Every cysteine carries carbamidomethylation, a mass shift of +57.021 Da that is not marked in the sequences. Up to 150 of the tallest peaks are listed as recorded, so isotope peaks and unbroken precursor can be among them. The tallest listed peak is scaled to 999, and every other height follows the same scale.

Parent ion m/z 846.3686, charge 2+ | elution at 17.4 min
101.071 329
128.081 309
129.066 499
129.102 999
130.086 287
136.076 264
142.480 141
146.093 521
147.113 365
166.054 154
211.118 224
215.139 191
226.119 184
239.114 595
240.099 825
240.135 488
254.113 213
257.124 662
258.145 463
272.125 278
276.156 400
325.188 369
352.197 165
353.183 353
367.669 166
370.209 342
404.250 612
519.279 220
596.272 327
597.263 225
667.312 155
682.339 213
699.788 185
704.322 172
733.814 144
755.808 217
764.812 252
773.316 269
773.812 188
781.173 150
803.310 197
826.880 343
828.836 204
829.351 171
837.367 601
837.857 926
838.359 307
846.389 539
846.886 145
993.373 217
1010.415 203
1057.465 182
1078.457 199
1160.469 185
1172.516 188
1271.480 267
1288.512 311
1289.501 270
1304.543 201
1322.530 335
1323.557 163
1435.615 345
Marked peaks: y1 at 147.113; y2 at 276.156; y3 at 404.250; y4 at 519.279; y5 at 682.339; y9 at 1078.457; y11 at 1322.530; y12 at 1435.615; b2 at 257.124; b3 at 370.209; b9 at 1010.415; b11 at 1288.512; b13^2 at 773.316; y1-H2O at 129.102; y1-NH3 at 130.086; y2-H2O at 258.145; y11-H2O at 1304.543; b2-H2O at 239.114; b2-NH3 at 240.099; b3-H2O at 352.197; b3-NH3 at 353.183; b5-H2O at 596.272; b5-NH3 at 597.263; b6-H2O at 667.312; b9-NH3 at 993.373; b11-NH3 at 1271.480; b12-H2O^2 at 699.788; b13-NH3^2 at 764.812; a1 at 101.071; parent-H2O^2 at 837.367; parent-NH3^2 at 837.857; imm Y at 136.076; b13^2+i at 773.812; parent-NH3^2+i at 838.359
Peptide call: QQIEDATSDYDKEK with a sodium ion in place of a proton (+21.982 Da) (unlocalised)
Estimated confidence: 0.90

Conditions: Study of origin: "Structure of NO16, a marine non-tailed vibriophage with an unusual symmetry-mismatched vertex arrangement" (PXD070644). Species in the dataset: Vibrio anguillarum and Elsinorevirus NO16. Recorded for this sample: material: SDS-PAGE gel band (60 kDa) of purified phage preparation; extract: in-gel trypsin digestion. Proteins were subjected to digestion with trypsin. Tandem mass spectra were obtained on Orbitrap Exploris 240 by means of HCD fragmentation.